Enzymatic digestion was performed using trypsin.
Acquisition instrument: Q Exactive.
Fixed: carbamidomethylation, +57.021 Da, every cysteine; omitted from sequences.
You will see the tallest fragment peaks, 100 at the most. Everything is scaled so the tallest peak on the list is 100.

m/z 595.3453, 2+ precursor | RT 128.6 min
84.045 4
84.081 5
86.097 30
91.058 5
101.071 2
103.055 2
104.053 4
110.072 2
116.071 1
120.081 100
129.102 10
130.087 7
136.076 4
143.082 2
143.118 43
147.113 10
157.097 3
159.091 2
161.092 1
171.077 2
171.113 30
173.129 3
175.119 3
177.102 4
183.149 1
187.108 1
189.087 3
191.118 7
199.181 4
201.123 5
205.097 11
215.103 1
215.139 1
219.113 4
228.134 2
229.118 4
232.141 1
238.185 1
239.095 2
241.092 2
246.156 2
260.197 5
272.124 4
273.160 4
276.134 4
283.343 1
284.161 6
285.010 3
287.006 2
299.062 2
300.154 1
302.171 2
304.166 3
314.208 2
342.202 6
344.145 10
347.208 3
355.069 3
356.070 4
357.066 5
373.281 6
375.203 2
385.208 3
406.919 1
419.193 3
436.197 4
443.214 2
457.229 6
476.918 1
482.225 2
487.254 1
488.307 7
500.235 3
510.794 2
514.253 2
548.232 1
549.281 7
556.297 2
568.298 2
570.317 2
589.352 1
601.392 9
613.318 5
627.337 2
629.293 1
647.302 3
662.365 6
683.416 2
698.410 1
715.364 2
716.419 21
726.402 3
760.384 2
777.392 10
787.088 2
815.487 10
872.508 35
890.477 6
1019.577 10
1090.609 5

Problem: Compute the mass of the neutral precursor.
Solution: Computed: 1188.676 Da. Method: (m/z − 1.00728) × 2.

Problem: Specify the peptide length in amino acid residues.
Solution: The peptide is 11 residues long.

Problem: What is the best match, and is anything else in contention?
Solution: VAFGVDLDLLK [0.99]

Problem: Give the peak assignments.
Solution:
- Imm-F, 120.081
- a2, 143.118
- y8, 872.508
- Imm-L/I, 86.097
- b2, 171.113
- y6, 716.419
- int FG, 205.097
- int DLD, 344.145
- y1, 147.113
- y9, 1019.577
- y7, 815.487
- y1-H2O, 129.102
- y5, 601.392
- y4, 488.307
- int AF-CO, 191.118
- y1-NH3, 130.087
- y3, 373.281
- int DLDL, 457.229
- int LDL, 342.202
- y2, 260.197
- Imm-K-NH3, 84.081
- y10, 1090.609
- int DL-CO, 201.123
- int FG-CO, 177.102
- int DL, 229.118
- int AFG, 276.134
- int AF, 219.113
- int GVD, 272.124
- a4, 347.208
- int FGVD, 419.193
- int FGV, 304.166
- int GVDL, 385.208
- int GV, 157.097
- int VDLD, 443.214
- b4, 375.203
- int VD, 215.103
- y6-H2O, 698.410
- int VD-CO, 187.108

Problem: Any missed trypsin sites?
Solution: There are none.